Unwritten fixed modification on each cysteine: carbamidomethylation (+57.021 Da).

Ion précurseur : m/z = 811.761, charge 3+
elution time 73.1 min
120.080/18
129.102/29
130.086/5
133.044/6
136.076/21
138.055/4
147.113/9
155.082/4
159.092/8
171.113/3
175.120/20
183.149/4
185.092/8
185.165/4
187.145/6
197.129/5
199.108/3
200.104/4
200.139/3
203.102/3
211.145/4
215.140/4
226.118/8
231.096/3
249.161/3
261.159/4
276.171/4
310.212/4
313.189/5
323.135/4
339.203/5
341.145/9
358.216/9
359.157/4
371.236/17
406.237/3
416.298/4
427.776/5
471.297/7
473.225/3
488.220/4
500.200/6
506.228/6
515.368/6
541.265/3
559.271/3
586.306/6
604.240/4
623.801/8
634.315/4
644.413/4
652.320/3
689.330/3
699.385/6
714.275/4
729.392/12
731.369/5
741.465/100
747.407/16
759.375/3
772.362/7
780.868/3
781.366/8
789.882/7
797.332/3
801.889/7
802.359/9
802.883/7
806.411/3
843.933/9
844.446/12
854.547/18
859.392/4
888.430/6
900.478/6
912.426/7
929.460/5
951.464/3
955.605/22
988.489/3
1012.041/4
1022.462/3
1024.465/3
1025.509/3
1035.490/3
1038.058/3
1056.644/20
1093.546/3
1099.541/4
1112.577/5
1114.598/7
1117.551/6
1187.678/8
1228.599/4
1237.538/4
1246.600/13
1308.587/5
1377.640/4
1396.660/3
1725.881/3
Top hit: ETQFKLPGSEEMTTLPEVLKR
Confidence in the match: 99%
Modifications: none | Backbone bonds with an ion: 16 of 20 | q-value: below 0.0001 | From protein: Vitellogenin domain-containing protein (apobb.1, A0A8C4GX89) | Protein positions: 3596-3616 | Precursor neutral mass: 2432.261 Da
Identified fragments:
y6: 741.465
y8: 955.605
y9: 1056.644
y1: 175.120
y7: 854.547
imm. F: 120.080
y6(2+): 371.236
b6: 747.407
b11: 1246.600
b7: 844.446
b6-H2O: 729.392
y15(2+): 843.933
b3-H2O: 341.145
y10: 1187.678
b11(2+): 623.801
b14-H2O(2+): 781.366
int(PGSEE): 500.200
y16(2+): 900.478
b10: 1117.551
b4: 506.228
y4: 515.368
int(TL-CO): 187.145
y7(2+): 427.776
int(TL-H2O): 197.129
b3: 359.157
int(TL): 215.140
y3: 416.298
y5: 644.413
int(PG): 155.082
int(LP-CO): 183.149
b10-H2O: 1099.541
int(LP): 211.145
int(FK): 276.171
b11-H2O: 1228.599
b5: 634.315
b4-H2O: 488.220
b12: 1377.640
y18(2+): 1038.058
y3-NH3(2+): 200.139
b12(2+): 689.330
a2: 203.102
b2: 231.096
b10(2+): 559.271
b17-NH3(2+): 951.464

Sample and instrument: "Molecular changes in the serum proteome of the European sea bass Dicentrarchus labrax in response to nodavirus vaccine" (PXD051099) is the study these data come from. The sample derives from Dicentrarchus labrax. Digestion of the proteins employed trypsin. The data come from Orbitrap Exploris 480.